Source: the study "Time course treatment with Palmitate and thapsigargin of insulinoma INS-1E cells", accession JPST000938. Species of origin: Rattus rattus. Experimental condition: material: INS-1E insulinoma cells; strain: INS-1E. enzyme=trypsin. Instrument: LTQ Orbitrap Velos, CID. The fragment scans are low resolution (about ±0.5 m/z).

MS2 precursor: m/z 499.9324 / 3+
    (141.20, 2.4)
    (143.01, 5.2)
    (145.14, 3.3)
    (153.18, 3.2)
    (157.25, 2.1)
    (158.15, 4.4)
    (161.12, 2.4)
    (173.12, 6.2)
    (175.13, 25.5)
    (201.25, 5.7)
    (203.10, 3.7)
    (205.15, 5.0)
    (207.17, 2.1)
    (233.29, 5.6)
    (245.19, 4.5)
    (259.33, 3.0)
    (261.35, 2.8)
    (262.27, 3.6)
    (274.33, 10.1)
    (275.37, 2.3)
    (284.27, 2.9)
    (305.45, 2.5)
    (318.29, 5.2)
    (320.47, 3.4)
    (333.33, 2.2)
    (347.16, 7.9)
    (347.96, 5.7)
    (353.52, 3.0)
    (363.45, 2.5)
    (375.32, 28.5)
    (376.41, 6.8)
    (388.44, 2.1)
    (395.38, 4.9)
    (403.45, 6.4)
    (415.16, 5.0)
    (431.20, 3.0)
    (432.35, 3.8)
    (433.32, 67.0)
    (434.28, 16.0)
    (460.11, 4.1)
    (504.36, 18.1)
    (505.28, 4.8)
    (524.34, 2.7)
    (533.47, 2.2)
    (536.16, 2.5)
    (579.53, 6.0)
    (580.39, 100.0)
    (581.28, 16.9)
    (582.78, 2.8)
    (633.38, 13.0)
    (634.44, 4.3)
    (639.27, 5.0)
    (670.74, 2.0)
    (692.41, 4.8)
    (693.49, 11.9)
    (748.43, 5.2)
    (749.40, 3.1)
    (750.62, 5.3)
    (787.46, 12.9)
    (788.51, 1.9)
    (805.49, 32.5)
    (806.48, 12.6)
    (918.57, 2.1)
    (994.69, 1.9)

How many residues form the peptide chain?
10 residues.

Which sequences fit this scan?
[+304.2054]-QFLGDEETVR (confidence 0.99)

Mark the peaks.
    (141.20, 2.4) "n/a"
    (143.01, 5.2) "n/a"
    (145.14, 3.3) "n/a"
    (153.18, 3.2) "n/a"
    (157.25, 2.1) "n/a"
    (158.15, 4.4) "y1-NH3"
    (161.12, 2.4) "n/a"
    (173.12, 6.2) "n/a"
    (175.13, 25.5) "y1"
    (201.25, 5.7) "n/a"
    (203.10, 3.7) "n/a"
    (205.15, 5.0) "n/a"
    (207.17, 2.1) "n/a"
    (233.29, 5.6) "n/a"
    (245.19, 4.5) "n/a"
    (259.33, 3.0) "n/a"
    (261.35, 2.8) "n/a"
    (262.27, 3.6) "n/a"
    (274.33, 10.1) "y2"
    (275.37, 2.3) "n/a"
    (284.27, 2.9) "n/a"
    (305.45, 2.5) "n/a"
    (318.29, 5.2) "n/a"
    (320.47, 3.4) "n/a"
    (333.33, 2.2) "n/a"
    (347.16, 7.9) "n/a"
    (347.96, 5.7) "n/a"
    (353.52, 3.0) "n/a"
    (363.45, 2.5) "n/a"
    (375.32, 28.5) "y3"
    (376.41, 6.8) "y3 iso1"
    (388.44, 2.1) "n/a"
    (395.38, 4.9) "n/a"
    (403.45, 6.4) "y7^2"
    (415.16, 5.0) "n/a"
    (431.20, 3.0) "n/a"
    (432.35, 3.8) "n/a"
    (433.32, 67.0) "b1 or b5^2"
    (434.28, 16.0) "n/a"
    (460.11, 4.1) "n/a"
    (504.36, 18.1) "y4"
    (505.28, 4.8) "y4 iso1"
    (524.34, 2.7) "n/a"
    (533.47, 2.2) "y9^2"
    (536.16, 2.5) "n/a"
    (579.53, 6.0) "n/a"
    (580.39, 100.0) "b2"
    (581.28, 16.9) "b2 iso1"
    (582.78, 2.8) "n/a"
    (633.38, 13.0) "y5"
    (634.44, 4.3) "y5 iso1"
    (639.27, 5.0) "n/a"
    (670.74, 2.0) "n/a"
    (692.41, 4.8) "n/a"
    (693.49, 11.9) "b3"
    (748.43, 5.2) "y6"
    (749.40, 3.1) "y6 iso1"
    (750.62, 5.3) "b4"
    (787.46, 12.9) "y7-H2O"
    (788.51, 1.9) "y7-H2O iso1"
    (805.49, 32.5) "y7"
    (806.48, 12.6) "y7 iso1"
    (918.57, 2.1) "y8"
    (994.69, 1.9) "b6"

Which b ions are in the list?
b2, b3, b4 and b6.

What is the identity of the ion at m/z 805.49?
The signal at m/z 805.49 is annotated y7: the last 7 residues (GDEETVR), charge 1+.

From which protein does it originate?
Phosphoglycerate mutase 1 (Pgam1, P25113, Rattus norvegicus), residues 231 to 240.